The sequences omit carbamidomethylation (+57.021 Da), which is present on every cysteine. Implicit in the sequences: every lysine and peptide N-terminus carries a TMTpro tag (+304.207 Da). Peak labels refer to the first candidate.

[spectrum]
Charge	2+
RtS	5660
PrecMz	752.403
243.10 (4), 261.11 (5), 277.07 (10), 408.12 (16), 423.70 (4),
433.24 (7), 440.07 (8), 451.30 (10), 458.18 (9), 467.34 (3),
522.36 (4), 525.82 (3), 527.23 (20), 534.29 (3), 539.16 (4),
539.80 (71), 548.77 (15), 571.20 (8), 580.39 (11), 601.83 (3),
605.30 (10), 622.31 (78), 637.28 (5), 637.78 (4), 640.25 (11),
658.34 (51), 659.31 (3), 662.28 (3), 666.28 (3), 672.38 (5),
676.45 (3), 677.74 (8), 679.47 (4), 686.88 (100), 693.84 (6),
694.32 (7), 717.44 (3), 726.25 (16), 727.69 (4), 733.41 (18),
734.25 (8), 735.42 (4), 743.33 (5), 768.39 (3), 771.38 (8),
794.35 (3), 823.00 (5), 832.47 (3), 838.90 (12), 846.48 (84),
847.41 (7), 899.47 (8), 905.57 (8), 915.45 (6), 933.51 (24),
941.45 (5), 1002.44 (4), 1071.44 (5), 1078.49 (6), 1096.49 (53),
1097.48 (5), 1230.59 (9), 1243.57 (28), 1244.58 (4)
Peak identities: y(2)-H2O at 243.10 | y(2) at 261.11 | y(3) at 408.12 | b(1) at 433.24 | b(2) at 534.29 | y(4) at 571.20 | b(3) at 605.30 | y(5)-H2O at 640.25 | y(5) at 658.34 | y(5) isotope at 659.31 | b(4) at 662.28 | b(5) at 733.41 | b(5) isotope at 734.25 | prec-H2O++ at 743.33 | y(6) at 771.38 | b(6) at 846.48 | b(6) isotope at 847.41 | y(8) at 899.47 | a(7) at 905.57 | b(7)-H2O at 915.45 | b(7) at 933.51 | y(10) at 1071.44 | b(8)-H2O at 1078.49 | b(8) at 1096.49 | b(8) isotope at 1097.48 | b(9) at 1243.57 | b(9) isotope at 1244.58
Proposed peptide: QTAGAISYFEL - 0.99
PTMs: only the fixed ones; Bond coverage: 9 of 10; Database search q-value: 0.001; Protein match: Phosphate-binding protein (KY5_3809, A0A291QBG6); Taxon: Streptomyces formicae; Neutral mass: 1502.791 Da

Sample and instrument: The sample was obtained from Streptomyces formicae. Sample details: material: whole-cell biomass; medium: SFM agar; time: 5 days growth. The enzyme used for digestion was trypsin. Precursors were fragmented using CID; instrument: Orbitrap Eclipse. Fragments were measured at unit resolution, so match them within 0.5 m/z.